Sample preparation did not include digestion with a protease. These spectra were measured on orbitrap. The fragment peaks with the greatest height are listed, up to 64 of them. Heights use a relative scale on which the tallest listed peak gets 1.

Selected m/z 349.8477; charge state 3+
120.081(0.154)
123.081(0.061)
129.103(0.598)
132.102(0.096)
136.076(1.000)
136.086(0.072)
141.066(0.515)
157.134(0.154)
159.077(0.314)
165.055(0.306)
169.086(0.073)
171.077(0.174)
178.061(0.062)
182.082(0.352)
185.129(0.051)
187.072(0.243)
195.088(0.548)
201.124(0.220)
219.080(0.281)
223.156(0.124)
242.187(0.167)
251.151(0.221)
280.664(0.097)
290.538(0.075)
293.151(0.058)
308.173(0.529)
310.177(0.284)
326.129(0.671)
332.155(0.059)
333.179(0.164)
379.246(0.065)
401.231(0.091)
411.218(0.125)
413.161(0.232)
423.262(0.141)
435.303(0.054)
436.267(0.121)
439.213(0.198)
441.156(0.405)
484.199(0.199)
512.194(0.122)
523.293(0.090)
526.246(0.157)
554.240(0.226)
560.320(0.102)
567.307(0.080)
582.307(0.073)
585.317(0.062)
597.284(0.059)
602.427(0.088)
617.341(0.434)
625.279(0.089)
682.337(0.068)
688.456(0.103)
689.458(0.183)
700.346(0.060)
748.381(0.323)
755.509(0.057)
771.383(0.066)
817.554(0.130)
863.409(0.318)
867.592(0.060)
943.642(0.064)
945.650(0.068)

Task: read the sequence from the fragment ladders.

Neutral precursor mass: 1046.521 Da, from m/z 349.8477 at charge 3+.

y ladder, starting at 19.018 for water plus a proton, read from the C-terminus:
y1 182.082: +163.064 = Y
y2 310.177: +128.095 = K
y3 423.262: +113.085 = L/I
y4 560.320: +137.058 = H
y5 617.341: +57.021 = G
y6 748.381: +131.040 = M
y7 863.409: +115.028 = D
From the last y ion up to MH+: 184.12 = a gap that could be A + L/I

Reading from the N-terminal end, the b series starts at a proton (1.007):
b2 185.129: +184.122 = a gap that could be A + L/I
b? 625.279: +440.150 = a gap, left open
Delta mass, final b ion to full peptide (MH+ minus water): 404.24 = a gap, left open

What the steps support is [gap 184.122]DMGHLKY; they leave the rest open. L stands for leucine or isoleucine, which have the same mass.

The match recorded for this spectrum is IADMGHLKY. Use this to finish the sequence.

Gap 184.122 -> IA (184.121)
Its calculated mass is 1046.522 Da, and the precursor gives 1046.521.

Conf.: 99%
Annotation:
136.076 imm(Y)
157.134 a2
182.082 y1
185.129 b2
280.664 y4(2+)
293.151 y2-17
308.173 internal GHL
310.177 y2
326.129 internal MGH
379.246 internal HLK
423.262 y3
436.267 internal GHLK
439.213 internal MGHL
441.156 internal DMGH
560.320 y4
597.284 a6
617.341 y5
625.279 b6
748.381 y6
863.409 y7